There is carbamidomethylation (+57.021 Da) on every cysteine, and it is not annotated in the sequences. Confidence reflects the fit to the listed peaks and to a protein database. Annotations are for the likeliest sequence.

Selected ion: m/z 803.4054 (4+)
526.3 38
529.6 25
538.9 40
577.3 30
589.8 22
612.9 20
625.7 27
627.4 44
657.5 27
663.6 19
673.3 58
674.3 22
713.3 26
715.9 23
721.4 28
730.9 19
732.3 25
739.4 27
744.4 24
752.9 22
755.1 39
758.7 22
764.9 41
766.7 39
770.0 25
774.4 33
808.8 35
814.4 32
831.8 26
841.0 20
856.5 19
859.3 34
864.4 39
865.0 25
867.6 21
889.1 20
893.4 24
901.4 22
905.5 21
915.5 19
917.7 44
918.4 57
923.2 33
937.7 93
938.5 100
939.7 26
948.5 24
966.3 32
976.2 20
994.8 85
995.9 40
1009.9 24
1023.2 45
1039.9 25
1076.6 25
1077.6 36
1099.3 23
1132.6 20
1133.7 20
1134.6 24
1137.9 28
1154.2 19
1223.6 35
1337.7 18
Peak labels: 673.3 y6, 774.4 y7 +T, 937.7 y8 +Y, 739.4 y13++, 864.4 y15++ +IH, 994.8 y17++ +LF, 663.6 y17+++, 526.3 b4, 627.4 b5 +T, 905.5 b7 +YD, 1076.6 b9 +NG, 538.9 b9++, 1223.6 b10 +F, 867.6 b14++, 918.4 b15++ +T, 1039.9 b17++ +DK, 1137.9 b19++ +PV, 674.3 y6 13C
Sequences that fit:
1. [Formyl]-RMPITYDNGFLFIHTDKPVYTPDQSVK (75%)

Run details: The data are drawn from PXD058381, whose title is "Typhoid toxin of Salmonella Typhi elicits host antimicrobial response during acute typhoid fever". Sample origin: Homo sapiens. Sample details: material: blood plasma, immunodepleted of 14 abundant proteins. enzyme=trypsin. MS/MS on LTQ Orbitrap Elite, fragmentation by CID. Fragment m/z values are accurate only to about 0.5.